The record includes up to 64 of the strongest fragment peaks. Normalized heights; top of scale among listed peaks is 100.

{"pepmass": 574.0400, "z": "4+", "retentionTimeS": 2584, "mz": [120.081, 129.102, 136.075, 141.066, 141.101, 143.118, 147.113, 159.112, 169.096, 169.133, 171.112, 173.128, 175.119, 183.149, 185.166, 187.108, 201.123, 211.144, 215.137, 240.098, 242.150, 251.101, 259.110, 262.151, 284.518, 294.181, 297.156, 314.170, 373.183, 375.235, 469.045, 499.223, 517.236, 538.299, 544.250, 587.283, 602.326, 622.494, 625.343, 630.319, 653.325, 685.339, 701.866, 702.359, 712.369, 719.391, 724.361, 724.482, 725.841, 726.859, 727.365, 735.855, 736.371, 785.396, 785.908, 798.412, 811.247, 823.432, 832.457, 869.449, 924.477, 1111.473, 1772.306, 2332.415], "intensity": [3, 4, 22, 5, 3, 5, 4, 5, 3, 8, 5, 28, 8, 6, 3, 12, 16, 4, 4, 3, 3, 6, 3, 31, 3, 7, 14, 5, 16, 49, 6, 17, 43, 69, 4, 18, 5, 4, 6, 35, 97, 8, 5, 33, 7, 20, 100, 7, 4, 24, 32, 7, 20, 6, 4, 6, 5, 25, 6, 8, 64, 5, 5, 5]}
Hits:
1. RTDGSISGDRQPVTVADYISR	very likely, 90%
Modifications: none
Theoretical neutral mass: 2292.1458 Da
Precursor mass error: -6.5 ppm
Bond coverage: 12 of 20
Measured neutral mass: 2292.131 Da
Residues whose order the peaks leave open: R1-D3, G4-S5, S7-Q11, P12-V13
Annotated peaks: 136.075 imm Y | 143.118 internal VA-CO | 171.112 internal VA | 173.128 internal SI-CO | 175.119 y1 | 201.123 internal SI | 262.151 y2 | 373.183 b3 | 375.235 y3 | 499.223 b5-H2O | 517.236 b5 | 538.299 y4 | 587.283 b11^2 | 602.326 a6 | 630.319 b6 | 653.325 y5 | 685.339 b13^2 | 724.361 y6 | 726.859 b14-H2O^2 | 727.365 b14-H2O^2 13C | 785.396 b15^2 | 823.432 y7 | 924.477 y8

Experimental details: This one is from Homo sapiens. MS/MS fragmentation: HCD.